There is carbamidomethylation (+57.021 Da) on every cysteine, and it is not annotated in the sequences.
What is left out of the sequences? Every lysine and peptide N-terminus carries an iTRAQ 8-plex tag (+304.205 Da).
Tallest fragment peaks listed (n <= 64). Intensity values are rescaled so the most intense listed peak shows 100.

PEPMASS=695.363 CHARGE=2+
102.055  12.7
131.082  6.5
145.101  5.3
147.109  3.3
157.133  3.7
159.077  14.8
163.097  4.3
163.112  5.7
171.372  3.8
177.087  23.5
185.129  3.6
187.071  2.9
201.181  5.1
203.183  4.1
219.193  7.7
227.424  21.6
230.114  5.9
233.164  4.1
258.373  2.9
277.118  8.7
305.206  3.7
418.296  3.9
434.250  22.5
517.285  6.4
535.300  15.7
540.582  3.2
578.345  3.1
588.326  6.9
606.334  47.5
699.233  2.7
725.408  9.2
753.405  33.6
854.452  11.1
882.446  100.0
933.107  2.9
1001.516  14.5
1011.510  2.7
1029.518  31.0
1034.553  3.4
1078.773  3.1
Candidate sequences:
1. ETAFEFLASA 99%
Mods: only the fixed ones
Chemical formula: C57[13C]7H96N13[15N]O20
Monoisotopic mass: 1388.7131 Da
Explained intensity: 79%
Bonds covered: 7 of 9
Matched peaks: {"y2": 177.09, "b1": 434.25, "b2": 535.30, "b3": 606.33, "b4": 753.41, "b5": 882.45, "b6": 1029.52, "y2-H2O": 159.08, "y3-H2O": 230.11, "b2-H2O": 517.29, "b3-H2O": 588.33, "b6-H2O": 1011.51, "a3": 578.35, "a4": 725.41, "a5": 854.45, "a6": 1001.52, "LA-CO internal": 157.13, "LA internal": 185.13, "FE internal": 277.12, "Imm-E": 102.06}

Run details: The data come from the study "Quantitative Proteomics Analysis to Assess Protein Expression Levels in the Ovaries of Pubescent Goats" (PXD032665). Sample organism: Capra hircus. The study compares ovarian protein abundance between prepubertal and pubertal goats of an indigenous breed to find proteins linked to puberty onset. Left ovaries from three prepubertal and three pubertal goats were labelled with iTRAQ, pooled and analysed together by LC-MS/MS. The sample: strain: Anhui white goat; material: ovary; itraq mix: prepubertal and pubertal ovaries. For digestion, trypsin was used. Mass spectrometer: Q Exactive HF.